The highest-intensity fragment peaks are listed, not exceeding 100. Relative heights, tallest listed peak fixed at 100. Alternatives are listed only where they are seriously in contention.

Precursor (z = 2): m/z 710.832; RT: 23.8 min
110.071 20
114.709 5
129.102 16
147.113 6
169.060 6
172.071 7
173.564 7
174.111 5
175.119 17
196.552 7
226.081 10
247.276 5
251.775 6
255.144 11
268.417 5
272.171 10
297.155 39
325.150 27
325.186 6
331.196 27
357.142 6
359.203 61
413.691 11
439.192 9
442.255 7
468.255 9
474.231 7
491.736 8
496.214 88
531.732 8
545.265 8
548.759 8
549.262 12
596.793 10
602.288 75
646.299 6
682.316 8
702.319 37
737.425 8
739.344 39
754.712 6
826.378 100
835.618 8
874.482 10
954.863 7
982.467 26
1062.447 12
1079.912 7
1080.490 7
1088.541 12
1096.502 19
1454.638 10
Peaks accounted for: 175.12: y1, 272.17: y2, 359.20: y3, 474.23: y4, 545.27: y5, 602.29: y6, 739.34: y7, 826.38: y8, 413.69: y8^2+, 982.47: y10, 491.74: y10^2+, 1096.50: y11, 548.76: y11^2+, 169.06: b2, 226.08: b3, 325.15: b4, 439.19: b5, 496.21: b6, 682.32: b8, 1062.45: b12, 531.73: b12^2+, 255.14: y2-NH3, 297.16: a4, 702.32: precursor-NH3^2+, 172.07: internal NG, 110.07: imm. H
Proposed peptides: {"AN[Ammonia-loss]GVNGVSHGADSPR": "fair, 70%"}
Measured neutral mass: 1419.649 Da

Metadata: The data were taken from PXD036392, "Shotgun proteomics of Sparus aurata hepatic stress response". Species: Sparus aurata. Protease used: trypsin. MS used: Q Exactive.